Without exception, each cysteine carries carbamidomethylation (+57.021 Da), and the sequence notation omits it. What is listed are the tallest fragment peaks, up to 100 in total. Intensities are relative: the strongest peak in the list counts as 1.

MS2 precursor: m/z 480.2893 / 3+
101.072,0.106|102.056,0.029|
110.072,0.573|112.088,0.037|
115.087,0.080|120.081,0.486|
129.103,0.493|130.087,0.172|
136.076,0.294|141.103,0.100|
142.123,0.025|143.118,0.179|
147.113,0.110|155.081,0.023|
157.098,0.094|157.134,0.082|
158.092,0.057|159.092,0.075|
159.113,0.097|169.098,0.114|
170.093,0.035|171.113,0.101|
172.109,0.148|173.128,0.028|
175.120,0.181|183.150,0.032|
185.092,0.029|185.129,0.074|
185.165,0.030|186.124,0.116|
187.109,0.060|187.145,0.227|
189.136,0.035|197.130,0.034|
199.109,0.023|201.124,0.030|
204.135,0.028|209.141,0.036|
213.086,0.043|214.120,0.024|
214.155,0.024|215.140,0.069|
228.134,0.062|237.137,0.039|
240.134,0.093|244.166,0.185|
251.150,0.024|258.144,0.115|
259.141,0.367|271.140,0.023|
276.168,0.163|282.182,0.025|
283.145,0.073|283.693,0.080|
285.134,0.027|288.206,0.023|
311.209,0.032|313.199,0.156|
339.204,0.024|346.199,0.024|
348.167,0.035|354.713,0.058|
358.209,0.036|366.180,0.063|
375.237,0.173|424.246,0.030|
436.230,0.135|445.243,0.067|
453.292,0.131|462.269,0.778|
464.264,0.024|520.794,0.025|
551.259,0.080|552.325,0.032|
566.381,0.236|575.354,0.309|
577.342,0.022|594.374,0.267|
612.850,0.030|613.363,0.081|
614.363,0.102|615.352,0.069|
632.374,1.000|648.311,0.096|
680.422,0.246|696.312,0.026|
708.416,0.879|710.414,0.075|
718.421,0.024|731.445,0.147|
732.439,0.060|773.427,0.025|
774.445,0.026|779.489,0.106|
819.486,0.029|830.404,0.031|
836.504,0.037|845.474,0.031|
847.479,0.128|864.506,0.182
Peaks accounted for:
| m/z | ion |
|---|---|
| 112.09 | Imm-R-NH3 |
| 129.10 | a2 |
| 141.10 | internal-PA-CO |
| 143.12 | internal-GL-CO |
| 157.10 | b2 |
| 157.13 | internal-AI-CO |
| 159.11 | internal-SV-CO |
| 169.10 | internal-PA |
| 171.11 | internal-GL |
| 172.11 | y1-NH3 |
| 173.13 | internal-LS-CO |
| 185.13 | internal-AI |
| 186.12 | internal-NV-CO |
| 187.11 | internal-SV |
| 189.14 | y1 |
| 201.12 | internal-LS |
| 214.12 | internal-NV |
| 228.13 | internal-IN |
| 240.13 | internal-GLS-H2O |
| 258.14 | internal-GLS |
| 259.14 | y2-NH3 |
| 271.14 | internal-NVG |
| 276.17 | y2 |
| 282.18 | internal-PAI |
| 313.20 | b3 |
| 346.20 | b7-NH3(2+) |
| 354.71 | b7(2+) |
| 358.21 | y3-NH3 |
| 375.24 | y3 |
| 424.25 | b9-NH3(2+) |
| 445.24 | y4-NH3 |
| 462.27 | y4 |
| 464.26 | b5-NH3 |
| 566.38 | a6 |
| 575.35 | y5 |
| 594.37 | b6 |
| 614.36 | y6-H2O |
| 615.35 | y6-NH3 |
| 632.37 | y6 |
| 680.42 | a7 |
| 708.42 | b7 |
| 731.45 | y7 |
| 847.48 | b9-NH3 |
| 864.51 | b9 |
Peptide: GVRPAINVGLSVSR[Methyl] (more likely than not)
Neutral mass: 1437.846 Da

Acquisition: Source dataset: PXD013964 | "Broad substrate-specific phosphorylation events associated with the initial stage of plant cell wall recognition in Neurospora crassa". Sampled organism(s): Neurospora crassa. Sample conditions: strain: FGSC 2489; genotype: wild type; medium: Vogel's salts, pre-grown on 2% sucrose; treatment: cellobiose; dose: 0.5%; time: 2 minute. The proteins were cleaved with trypsin. Instrument of acquisition: Q Exactive.